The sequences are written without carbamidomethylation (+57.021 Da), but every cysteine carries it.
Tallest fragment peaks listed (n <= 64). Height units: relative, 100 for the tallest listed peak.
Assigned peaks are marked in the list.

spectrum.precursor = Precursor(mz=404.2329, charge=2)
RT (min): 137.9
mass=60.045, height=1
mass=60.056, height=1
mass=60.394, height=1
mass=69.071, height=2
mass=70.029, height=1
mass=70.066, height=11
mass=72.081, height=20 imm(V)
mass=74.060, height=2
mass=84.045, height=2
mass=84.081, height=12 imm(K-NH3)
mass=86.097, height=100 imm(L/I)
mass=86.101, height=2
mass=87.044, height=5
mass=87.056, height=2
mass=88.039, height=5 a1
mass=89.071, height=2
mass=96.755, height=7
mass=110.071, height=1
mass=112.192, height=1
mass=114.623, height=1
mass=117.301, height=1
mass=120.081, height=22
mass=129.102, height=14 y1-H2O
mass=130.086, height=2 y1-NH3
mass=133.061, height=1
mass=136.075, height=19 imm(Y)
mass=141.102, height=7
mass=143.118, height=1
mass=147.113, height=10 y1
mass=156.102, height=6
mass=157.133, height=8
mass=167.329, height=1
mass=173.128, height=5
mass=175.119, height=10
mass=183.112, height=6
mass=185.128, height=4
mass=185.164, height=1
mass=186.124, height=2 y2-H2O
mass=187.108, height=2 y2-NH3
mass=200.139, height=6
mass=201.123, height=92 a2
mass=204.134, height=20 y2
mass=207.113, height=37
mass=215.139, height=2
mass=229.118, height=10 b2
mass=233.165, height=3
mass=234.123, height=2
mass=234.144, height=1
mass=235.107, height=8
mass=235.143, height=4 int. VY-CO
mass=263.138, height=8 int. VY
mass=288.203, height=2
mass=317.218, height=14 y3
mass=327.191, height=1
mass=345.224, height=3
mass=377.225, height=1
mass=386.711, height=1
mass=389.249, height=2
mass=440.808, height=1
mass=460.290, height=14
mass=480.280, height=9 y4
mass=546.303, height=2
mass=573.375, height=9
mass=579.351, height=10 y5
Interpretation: DIVYLGK (prob. 98%)
Modified residues: none
Formula: C38H62N8O11
Error: -3.2 ppm
Matched intensity: 62%

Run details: Taxon: Trichoplax sp. H2. Protease for the digest: trypsin. Acquisition details: instrument Q Exactive, fragmentation HCD.